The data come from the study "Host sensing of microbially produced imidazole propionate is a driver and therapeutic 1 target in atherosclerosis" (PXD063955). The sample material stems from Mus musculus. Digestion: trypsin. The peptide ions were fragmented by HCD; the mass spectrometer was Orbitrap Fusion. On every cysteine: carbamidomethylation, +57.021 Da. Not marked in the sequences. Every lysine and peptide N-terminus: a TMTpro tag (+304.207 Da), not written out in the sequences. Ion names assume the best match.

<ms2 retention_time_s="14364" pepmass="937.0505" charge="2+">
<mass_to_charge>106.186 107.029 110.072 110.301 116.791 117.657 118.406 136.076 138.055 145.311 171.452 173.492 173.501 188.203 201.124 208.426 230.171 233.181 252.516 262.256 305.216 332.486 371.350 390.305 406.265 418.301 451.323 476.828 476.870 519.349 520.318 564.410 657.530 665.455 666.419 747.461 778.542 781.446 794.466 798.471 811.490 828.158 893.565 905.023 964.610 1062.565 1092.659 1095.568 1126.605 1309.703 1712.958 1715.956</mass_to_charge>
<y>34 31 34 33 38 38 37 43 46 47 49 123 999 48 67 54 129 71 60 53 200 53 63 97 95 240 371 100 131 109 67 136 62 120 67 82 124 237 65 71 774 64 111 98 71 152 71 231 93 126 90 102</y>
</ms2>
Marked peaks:
451.323  y1 +K
564.410  y2 +I
665.455  y3 +T
778.542  y4 +L
893.565  y5 +D
964.610  y6 +A
1092.659  y7 +Q
418.301  b1 +I
519.349  b2 +T
666.419  b3 +F
781.446  b4 +D
1095.568  b7 +QAD
1309.703  b9 +LT
390.305  a1
305.216  tag ion
Best match: ITFDQADLTIK
Confidence: near certain, 99%
Modifications: only the fixed ones | Theoretical neutral mass: 1872.0854 Da | Precursor error: +0.6 ppm | Cleavages seen: 10 of 10 | Protein match: Galectin-1 (Lgals1, P16045) | Precursor neutral mass: 1872.086 Da | Peptide ends: one end was not made by the enzyme | Order not fixed by the main ion series: none